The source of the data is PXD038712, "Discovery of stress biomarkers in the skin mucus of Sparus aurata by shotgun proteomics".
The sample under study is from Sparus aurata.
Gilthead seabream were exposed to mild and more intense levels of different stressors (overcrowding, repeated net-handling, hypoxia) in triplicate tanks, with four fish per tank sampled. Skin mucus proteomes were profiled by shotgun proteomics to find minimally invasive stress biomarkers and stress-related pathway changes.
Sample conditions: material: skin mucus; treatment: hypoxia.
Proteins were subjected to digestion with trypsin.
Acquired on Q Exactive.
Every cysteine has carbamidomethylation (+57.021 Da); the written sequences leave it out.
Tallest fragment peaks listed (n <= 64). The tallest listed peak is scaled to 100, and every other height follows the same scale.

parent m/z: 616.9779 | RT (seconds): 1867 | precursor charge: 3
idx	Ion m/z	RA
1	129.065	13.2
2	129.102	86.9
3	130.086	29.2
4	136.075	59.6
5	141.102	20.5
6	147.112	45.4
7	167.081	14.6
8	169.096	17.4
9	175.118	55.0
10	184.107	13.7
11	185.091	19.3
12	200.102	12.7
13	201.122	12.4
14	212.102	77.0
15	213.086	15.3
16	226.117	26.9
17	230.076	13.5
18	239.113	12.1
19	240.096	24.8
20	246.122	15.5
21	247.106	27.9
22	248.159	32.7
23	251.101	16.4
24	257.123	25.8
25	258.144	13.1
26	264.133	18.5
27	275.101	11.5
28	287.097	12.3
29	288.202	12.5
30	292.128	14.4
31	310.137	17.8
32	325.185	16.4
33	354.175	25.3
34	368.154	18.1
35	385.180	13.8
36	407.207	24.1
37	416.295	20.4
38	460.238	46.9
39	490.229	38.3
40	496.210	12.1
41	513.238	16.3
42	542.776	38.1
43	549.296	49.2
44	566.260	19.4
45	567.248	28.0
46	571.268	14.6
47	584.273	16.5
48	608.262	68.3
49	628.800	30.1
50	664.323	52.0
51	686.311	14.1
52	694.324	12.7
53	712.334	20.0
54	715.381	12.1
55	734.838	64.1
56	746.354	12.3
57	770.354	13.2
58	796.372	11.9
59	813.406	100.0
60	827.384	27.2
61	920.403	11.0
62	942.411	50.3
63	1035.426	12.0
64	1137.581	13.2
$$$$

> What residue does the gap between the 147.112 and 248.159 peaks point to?
The observed gap, 101.047, agrees with the residue mass of threonine (T), 101.048.

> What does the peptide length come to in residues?
The peptide has 16 residues.

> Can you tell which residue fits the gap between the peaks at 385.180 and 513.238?
The distance between the peaks is 128.058, which fits the residue mass of glutamine (Q), 128.059.

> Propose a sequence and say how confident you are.
QQQQAQPNIPQQPDTK (prob. 99%)

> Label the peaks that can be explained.
147.112 [y1], 248.159 [y2], 460.238 [y4], 813.406 [y7], 407.207 [y7++], 1137.581 [y10], 257.123 [b2], 385.180 [b3], 513.238 [b4], 584.273 [b5], 712.334 [b6], 129.102 [y1-H2O], 130.086 [y1-NH3], 571.268 [y5-NH3], 796.372 [y7-NH3], 239.113 [b2-H2O], 240.096 [b2-NH3], 368.154 [b3-NH3], 496.210 [b4-NH3], 566.260 [b5-H2O], 567.248 [b5-NH3], 694.324 [b6-H2O], 325.185 [int(PNI)], 354.175 [int(PQQ)]

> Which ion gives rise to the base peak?
What appears at m/z 813.406 is y7, namely the last 7 residues (PQQPDTK), charge 1+.

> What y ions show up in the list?
y1, y2, y4, y7 and y10.

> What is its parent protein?
ubiquitinyl hydrolase 1 (ATXN3, A0A671W4T9), residues 312 to 327.

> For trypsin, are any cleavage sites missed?
Count: 0.